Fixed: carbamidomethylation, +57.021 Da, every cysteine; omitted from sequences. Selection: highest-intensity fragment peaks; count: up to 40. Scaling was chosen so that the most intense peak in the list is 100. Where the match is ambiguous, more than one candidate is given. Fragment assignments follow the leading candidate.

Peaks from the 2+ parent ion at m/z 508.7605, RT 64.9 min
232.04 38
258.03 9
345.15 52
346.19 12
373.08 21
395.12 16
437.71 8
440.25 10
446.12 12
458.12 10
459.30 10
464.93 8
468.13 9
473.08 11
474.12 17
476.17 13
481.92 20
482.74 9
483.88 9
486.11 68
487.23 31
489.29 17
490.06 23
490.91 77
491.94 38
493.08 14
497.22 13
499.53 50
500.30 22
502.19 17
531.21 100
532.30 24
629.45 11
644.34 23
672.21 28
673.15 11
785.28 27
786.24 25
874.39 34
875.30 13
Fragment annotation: 232.04: y2; 345.15: y3; 531.21: y4; 644.34: y5; 874.39: y7; 437.71: y7(2+); 258.03: b3; 373.08: b4; 486.11: b5; 672.21: b6; 785.28: b7; 468.13: b5-18; 458.12: a5; 499.53: p-18(2+); 532.30: y4 isotope; 673.15: b6 isotope; 875.30: y7 isotope
Potential peptides: {"AADDLWLGR": "50%", "AADDLWIGR": "50%"}

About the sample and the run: Sample source (organism): Pieris rapae rapae. Conditions of this sample: health: wild-caught adult male. Digestion was done with trypsin. Fragmentation was carried out by CID, with Orbitrap Fusion Lumos as the instrument. Fragment masses are of low resolution, good to about 0.5 m/z.